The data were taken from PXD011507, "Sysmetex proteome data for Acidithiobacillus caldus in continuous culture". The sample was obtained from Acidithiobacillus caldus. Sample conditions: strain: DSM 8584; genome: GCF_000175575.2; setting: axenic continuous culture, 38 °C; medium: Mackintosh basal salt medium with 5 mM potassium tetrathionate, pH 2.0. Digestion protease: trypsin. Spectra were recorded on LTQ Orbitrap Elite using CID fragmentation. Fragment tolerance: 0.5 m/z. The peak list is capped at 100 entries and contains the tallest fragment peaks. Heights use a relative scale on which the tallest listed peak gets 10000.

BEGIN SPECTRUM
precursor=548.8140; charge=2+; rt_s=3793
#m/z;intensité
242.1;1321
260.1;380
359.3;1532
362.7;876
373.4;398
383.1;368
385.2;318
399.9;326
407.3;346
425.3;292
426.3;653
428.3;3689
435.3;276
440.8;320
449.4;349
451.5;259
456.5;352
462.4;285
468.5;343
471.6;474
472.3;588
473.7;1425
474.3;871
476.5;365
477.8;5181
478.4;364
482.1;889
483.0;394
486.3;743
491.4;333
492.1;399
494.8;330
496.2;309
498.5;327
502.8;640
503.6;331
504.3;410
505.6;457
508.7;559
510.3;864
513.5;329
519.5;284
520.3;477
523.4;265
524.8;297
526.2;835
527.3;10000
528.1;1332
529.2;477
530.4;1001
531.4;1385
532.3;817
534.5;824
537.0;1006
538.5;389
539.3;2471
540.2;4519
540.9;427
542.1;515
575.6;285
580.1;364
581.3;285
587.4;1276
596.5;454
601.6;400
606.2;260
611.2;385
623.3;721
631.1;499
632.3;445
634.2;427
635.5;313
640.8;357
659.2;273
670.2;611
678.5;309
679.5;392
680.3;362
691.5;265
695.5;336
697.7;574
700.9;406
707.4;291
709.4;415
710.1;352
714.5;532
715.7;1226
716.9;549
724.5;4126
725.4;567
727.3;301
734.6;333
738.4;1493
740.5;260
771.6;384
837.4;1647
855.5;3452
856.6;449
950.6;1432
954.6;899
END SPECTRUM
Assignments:
| m/z | ion |
|---|---|
| 242.1 | b2 |
| 260.1 | y2 |
| 359.3 | y3 |
| 362.7 | y6^2 |
| 428.3 | y7^2 |
| 474.3 | y4 |
| 477.8 | y8^2 |
| 510.3 | b4 |
| 540.2 | parent-H2O^2 |
| 587.4 | y5 |
| 623.3 | b5 |
| 707.4 | y6-NH3 |
| 724.5 | y6 |
| 725.4 | y6 M+1 |
| 738.4 | b6 |
| 837.4 | b7 |
| 855.5 | y7 |
| 856.6 | y7 M+1 |
| 950.6 | b8 |
| 954.6 | y8 |
Ranked matches:
1) [+43.0058]-VVMHLDVLK (0.80)